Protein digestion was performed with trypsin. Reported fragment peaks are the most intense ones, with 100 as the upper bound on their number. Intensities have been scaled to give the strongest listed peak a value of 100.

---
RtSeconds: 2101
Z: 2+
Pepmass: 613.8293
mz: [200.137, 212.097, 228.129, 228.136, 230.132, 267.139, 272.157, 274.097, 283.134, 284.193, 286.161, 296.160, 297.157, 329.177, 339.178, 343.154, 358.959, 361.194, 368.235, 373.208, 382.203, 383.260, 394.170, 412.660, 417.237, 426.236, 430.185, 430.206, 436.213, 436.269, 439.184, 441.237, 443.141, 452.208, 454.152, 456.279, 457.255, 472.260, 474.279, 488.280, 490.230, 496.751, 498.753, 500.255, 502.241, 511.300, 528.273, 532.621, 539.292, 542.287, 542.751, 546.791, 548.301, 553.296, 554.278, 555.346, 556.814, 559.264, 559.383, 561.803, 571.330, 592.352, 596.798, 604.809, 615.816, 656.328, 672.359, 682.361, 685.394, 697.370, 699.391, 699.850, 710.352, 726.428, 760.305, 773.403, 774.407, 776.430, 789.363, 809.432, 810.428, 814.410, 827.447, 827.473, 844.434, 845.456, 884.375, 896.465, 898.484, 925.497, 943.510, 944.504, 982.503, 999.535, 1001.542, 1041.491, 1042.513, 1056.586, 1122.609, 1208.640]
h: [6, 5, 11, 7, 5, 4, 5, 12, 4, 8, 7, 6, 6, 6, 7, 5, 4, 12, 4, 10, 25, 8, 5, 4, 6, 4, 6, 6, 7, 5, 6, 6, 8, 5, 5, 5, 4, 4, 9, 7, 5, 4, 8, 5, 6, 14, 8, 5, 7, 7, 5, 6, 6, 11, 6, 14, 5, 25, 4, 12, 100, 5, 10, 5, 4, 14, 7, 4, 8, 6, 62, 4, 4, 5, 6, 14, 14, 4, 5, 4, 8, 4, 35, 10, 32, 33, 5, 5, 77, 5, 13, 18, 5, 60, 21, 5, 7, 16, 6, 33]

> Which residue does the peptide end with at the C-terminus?
R = arginine.

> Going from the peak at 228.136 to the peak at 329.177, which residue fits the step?
That is a gap of 101.041, so it matches threonine (T) (residue mass 101.048).

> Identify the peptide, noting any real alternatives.
NLTAQQPLWR (confident)

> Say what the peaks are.
| m/z | ion |
|---|---|
| 200.137 | a2 |
| 228.136 | b2 |
| 329.177 | b3 |
| 361.194 | y2 |
| 382.203 | b4-18 |
| 441.237 | y7-17^2 |
| 457.255 | y3-17 |
| 474.279 | y3 |
| 528.273 | b5 |
| 548.301 | y9-17^2 |
| 556.814 | y9^2 |
| 571.330 | y4 |
| 656.328 | b6 |
| 682.361 | y5-17 |
| 699.391 | y5 |
| 810.428 | y6-17 |
| 827.447 | y6 |
| 898.484 | y7 |
| 982.503 | y8-17 |
| 999.535 | y8 |
Probably mixed in: AVIVATLGEPEK, 2+, precursor 613.84. Ions: b3 284.193, y3 373.208, b4 383.260, b6 555.346, y7 773.403, y8 844.434, y10 1056.586